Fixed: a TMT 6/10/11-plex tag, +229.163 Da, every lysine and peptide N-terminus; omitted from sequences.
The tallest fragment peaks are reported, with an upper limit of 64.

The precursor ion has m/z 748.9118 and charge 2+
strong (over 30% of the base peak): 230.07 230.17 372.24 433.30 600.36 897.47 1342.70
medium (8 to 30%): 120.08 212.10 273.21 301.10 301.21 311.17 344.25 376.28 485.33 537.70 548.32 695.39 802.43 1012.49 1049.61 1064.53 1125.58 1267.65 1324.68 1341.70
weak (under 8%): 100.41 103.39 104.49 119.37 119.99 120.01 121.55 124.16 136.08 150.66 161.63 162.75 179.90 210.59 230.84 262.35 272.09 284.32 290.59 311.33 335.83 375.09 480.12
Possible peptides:
1. AAIDW(+15.99)FDGK [90%]
Modified residues: oxidation on W5 | Elemental formula: C64[13C]8H107N13[15N]2O19 | Calculated mass: 1495.8077 Da | Mass error: +0.9 ppm | Intensity explained: 61% | Bonds covered: 8 of 8 | Measured neutral mass: 1495.809 Da
Annotated peaks: 376.28 = y1+ +K; 433.30 = y2+ +G; 548.32 = y3+ +D; 695.39 = y4+ +F; 897.47 = y5+ +W(+15.99); 1012.49 = y6+ +D; 1125.58 = y7+ +I; 301.21 = b1+ +A; 372.24 = b2+ +A; 485.33 = b3+ +I; 600.36 = b4+ +D; 802.43 = b5+ +W(+15.99); 1064.53 = b7+ +FD; 273.21 = a1+; 344.25 = a2+; 120.08 = immonium F; 230.17 = tag ion

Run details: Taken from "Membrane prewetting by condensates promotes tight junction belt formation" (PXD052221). Taxonomy: Canis lupus familiaris. Sample conditions: strain: MDCK-II. Proteins were proteolysed with trypsin. MS instrument: Orbitrap Fusion Lumos.